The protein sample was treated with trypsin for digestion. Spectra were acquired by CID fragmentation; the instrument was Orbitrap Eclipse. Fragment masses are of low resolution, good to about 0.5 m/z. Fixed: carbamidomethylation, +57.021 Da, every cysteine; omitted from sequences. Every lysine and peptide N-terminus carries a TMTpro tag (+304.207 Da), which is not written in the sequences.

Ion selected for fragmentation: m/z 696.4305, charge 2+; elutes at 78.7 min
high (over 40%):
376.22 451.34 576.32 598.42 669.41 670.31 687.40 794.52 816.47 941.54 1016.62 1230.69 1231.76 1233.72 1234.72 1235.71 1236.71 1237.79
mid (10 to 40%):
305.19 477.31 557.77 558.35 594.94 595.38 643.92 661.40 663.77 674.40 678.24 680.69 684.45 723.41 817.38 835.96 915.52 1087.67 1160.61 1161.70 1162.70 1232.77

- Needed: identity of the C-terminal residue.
  That is lysine (K).

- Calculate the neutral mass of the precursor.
  It is 1390.846 Da, since (m/z − 1.00728) × 2 gives that value.

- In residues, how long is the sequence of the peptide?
  7 residues long.

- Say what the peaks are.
  y(1) +K 451.34; y(2) +F 598.42; y(3) +A 669.41; y(4) +F 816.47; y(5) +V 915.52; y(6) +T 1016.62; b(1) +A 376.22; b(2) +T 477.31; b(3) +V 576.32; b(4) +F 723.41; b(5) +A 794.52; b(6) +F 941.54; b(3)-H2O 558.35; precursor-H2O++ 687.40; y(4) iso1 817.38

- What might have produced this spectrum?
  ATVFAFK - very high

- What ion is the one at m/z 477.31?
  m/z 477.31 is due to b(2), that is, the first 2 residues (AT), charge 1+.

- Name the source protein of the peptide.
  DUF8017 domain-containing protein (KY5_1022, A0A291Q2Q1), residues 278 to 284.

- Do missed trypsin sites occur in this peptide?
  No.